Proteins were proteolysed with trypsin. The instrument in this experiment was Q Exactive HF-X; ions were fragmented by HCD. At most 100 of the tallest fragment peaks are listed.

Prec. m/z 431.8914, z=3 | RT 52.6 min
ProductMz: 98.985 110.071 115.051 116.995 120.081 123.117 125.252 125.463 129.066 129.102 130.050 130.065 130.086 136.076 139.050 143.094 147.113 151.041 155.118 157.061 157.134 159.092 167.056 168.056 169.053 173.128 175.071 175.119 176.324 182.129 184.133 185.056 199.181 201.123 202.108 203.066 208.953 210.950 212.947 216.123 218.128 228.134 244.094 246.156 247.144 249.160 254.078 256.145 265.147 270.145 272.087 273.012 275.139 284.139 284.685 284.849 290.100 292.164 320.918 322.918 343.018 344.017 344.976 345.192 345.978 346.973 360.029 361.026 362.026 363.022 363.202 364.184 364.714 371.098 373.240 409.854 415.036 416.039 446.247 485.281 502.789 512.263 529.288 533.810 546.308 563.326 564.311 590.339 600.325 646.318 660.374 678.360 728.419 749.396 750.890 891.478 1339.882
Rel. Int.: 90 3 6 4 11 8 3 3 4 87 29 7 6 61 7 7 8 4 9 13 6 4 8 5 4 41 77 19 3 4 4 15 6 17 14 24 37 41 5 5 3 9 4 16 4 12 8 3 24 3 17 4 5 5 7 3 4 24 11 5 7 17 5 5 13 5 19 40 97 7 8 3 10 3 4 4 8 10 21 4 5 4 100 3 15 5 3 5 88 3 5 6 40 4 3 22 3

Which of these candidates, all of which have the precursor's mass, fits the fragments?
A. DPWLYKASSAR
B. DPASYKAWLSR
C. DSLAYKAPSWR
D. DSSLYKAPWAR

The answer is D. How many b and y ions match? 2 for A, 1 for B, 4 for C and 13 for D.

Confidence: 0.99
Assigned peaks:
136.076,imm(Y)
159.092,imm(W)
175.071,a2
175.119,y1
185.056,b2-H2O
203.066,b2
246.156,y2
265.147,y4(2+)
272.087,b3-H2O
290.100,b3
363.202,int(YKA)
364.184,int(SLY)
364.714,y6(2+)
446.247,y7(2+)
502.789,y8(2+)
512.263,y4-NH3
529.288,y4
546.308,y9(2+)
600.325,y5
728.419,y6
891.478,y7